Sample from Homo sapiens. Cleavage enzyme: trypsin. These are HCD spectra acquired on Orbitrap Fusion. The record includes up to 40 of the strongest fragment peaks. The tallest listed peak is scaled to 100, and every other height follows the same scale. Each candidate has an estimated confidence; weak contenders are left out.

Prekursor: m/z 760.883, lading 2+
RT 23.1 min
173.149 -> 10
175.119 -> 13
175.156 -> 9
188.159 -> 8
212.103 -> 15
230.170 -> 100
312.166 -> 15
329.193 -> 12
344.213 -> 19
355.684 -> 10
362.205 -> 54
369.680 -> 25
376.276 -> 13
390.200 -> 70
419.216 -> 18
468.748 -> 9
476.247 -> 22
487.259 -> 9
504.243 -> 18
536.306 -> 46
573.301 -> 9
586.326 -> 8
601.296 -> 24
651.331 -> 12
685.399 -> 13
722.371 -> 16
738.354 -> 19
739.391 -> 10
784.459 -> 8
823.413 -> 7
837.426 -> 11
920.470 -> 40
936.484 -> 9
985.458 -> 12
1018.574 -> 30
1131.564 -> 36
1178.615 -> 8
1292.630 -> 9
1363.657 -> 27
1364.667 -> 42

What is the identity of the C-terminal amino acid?
The residue is lysine (K).

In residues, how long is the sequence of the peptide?
A total of 9 residues.

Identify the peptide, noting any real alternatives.
#1 (+229.16)-C(+57.02)PNPTADC(+57.02)K(+229.16), probability 0.99

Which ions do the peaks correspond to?
212.103 internal PN
230.170 tag ion
362.205 a1
376.276 y1
390.200 b1
536.306 y2
573.301 a3
601.296 b3
651.331 y3
722.371 y4
823.413 y5
920.470 y6
985.458 b7
1131.564 y8

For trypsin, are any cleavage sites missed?
Zero.

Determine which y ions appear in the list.
y1, y2, y3, y4, y5, y6 and y8.